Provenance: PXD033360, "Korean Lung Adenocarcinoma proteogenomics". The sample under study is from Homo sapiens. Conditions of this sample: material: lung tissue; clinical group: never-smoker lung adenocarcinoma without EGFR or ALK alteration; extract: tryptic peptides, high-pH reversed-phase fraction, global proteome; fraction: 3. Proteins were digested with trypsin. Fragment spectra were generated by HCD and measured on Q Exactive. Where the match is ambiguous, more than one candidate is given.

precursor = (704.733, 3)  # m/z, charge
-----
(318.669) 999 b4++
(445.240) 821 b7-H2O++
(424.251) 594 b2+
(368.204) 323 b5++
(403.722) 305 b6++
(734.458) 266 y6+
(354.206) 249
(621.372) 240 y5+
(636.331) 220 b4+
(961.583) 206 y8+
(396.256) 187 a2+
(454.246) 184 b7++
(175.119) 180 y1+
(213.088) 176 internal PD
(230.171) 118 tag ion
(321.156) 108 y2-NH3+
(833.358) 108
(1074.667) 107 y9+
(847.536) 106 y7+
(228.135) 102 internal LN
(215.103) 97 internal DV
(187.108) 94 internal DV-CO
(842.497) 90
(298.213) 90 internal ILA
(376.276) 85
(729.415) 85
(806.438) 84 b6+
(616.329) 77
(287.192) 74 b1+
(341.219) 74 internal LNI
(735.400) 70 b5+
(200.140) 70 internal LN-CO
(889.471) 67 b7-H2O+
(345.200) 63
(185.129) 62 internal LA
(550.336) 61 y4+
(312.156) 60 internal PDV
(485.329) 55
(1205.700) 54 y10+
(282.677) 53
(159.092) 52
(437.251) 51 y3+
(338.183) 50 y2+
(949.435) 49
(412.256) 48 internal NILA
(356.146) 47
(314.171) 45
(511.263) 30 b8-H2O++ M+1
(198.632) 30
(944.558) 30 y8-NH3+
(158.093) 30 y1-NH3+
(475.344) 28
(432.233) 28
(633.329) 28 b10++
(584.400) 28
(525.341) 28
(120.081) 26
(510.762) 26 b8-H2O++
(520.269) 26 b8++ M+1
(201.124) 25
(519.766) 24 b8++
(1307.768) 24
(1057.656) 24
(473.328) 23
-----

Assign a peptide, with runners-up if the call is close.
[+229.1629]-GHPDVATMLNILALVYR [high]

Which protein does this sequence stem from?
Kinesin light chain 4 (KLC4, Q9NSK0), residues 248 to 264.

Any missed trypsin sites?
Count: 0.